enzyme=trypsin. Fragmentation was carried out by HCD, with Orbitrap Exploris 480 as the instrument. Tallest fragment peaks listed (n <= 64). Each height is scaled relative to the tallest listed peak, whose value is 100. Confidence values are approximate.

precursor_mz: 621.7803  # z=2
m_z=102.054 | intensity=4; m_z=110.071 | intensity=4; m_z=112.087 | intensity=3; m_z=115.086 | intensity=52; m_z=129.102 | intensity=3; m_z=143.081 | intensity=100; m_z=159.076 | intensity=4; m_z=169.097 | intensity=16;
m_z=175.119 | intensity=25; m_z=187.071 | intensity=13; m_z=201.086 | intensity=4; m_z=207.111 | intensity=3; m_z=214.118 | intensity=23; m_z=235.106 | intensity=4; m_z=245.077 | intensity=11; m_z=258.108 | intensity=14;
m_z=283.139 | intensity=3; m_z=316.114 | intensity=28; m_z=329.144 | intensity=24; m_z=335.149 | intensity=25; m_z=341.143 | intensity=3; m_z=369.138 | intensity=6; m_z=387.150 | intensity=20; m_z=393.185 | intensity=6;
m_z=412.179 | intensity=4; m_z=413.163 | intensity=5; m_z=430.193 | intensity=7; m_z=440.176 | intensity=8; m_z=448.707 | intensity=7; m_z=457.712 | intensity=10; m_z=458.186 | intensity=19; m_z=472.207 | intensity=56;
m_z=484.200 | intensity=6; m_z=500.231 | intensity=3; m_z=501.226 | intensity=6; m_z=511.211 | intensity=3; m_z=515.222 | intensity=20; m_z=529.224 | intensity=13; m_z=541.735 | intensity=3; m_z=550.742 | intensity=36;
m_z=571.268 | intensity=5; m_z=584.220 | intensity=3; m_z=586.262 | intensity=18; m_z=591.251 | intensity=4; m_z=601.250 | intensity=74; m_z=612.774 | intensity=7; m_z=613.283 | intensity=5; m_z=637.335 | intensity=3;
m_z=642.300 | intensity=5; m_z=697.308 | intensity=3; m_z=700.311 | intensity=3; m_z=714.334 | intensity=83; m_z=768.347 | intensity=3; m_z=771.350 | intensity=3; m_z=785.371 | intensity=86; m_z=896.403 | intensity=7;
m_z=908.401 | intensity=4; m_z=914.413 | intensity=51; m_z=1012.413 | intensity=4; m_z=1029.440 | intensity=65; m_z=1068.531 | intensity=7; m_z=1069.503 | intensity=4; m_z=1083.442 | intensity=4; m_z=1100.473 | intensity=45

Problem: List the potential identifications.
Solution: AAADEALEHC(cam)R - secure, 99%

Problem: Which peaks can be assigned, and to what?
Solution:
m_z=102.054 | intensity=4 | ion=E immonium; m_z=110.071 | intensity=4 | ion=H immonium; m_z=112.087 | intensity=3 | ion=R-NH3 immonium; m_z=115.086 | intensity=52 | ion=a2; m_z=129.102 | intensity=3 | ion=none; m_z=143.081 | intensity=100 | ion=b2; m_z=159.076 | intensity=4 | ion=AD-CO internal; m_z=169.097 | intensity=16 | ion=none;
m_z=175.119 | intensity=25 | ion=y1; m_z=187.071 | intensity=13 | ion=AD internal; m_z=201.086 | intensity=4 | ion=EA internal; m_z=207.111 | intensity=3 | ion=none; m_z=214.118 | intensity=23 | ion=b3; m_z=235.106 | intensity=4 | ion=none; m_z=245.077 | intensity=11 | ion=DE internal; m_z=258.108 | intensity=14 | ion=AAD internal;
m_z=283.139 | intensity=3 | ion=none; m_z=316.114 | intensity=28 | ion=ADE internal; m_z=329.144 | intensity=24 | ion=b4; m_z=335.149 | intensity=25 | ion=y2; m_z=341.143 | intensity=3 | ion=none; m_z=369.138 | intensity=6 | ion=none; m_z=387.150 | intensity=20 | ion=AADE internal; m_z=393.185 | intensity=6 | ion=y6++;
m_z=412.179 | intensity=4 | ion=none; m_z=413.163 | intensity=5 | ion=none; m_z=430.193 | intensity=7 | ion=a5; m_z=440.176 | intensity=8 | ion=b5-H2O; m_z=448.707 | intensity=7 | ion=y7-H2O++; m_z=457.712 | intensity=10 | ion=y7++; m_z=458.186 | intensity=19 | ion=b5; m_z=472.207 | intensity=56 | ion=y3;
m_z=484.200 | intensity=6 | ion=none; m_z=500.231 | intensity=3 | ion=none; m_z=501.226 | intensity=6 | ion=a6; m_z=511.211 | intensity=3 | ion=b6-H2O; m_z=515.222 | intensity=20 | ion=y8++; m_z=529.224 | intensity=13 | ion=b6; m_z=541.735 | intensity=3 | ion=y9-H2O++; m_z=550.742 | intensity=36 | ion=y9++;
m_z=571.268 | intensity=5 | ion=none; m_z=584.220 | intensity=3 | ion=y4-NH3; m_z=586.262 | intensity=18 | ion=y10++; m_z=591.251 | intensity=4 | ion=none; m_z=601.250 | intensity=74 | ion=y4; m_z=612.774 | intensity=7 | ion=prec-H2O++; m_z=613.283 | intensity=5 | ion=none; m_z=637.335 | intensity=3 | ion=none;
m_z=642.300 | intensity=5 | ion=none; m_z=697.308 | intensity=3 | ion=y5-NH3; m_z=700.311 | intensity=3 | ion=none; m_z=714.334 | intensity=83 | ion=y5; m_z=768.347 | intensity=3 | ion=y6-NH3; m_z=771.350 | intensity=3 | ion=b8; m_z=785.371 | intensity=86 | ion=y6; m_z=896.403 | intensity=7 | ion=y7-H2O;
m_z=908.401 | intensity=4 | ion=b9; m_z=914.413 | intensity=51 | ion=y7; m_z=1012.413 | intensity=4 | ion=y8-NH3; m_z=1029.440 | intensity=65 | ion=y8; m_z=1068.531 | intensity=7 | ion=none; m_z=1069.503 | intensity=4 | ion=none; m_z=1083.442 | intensity=4 | ion=y9-NH3; m_z=1100.473 | intensity=45 | ion=y9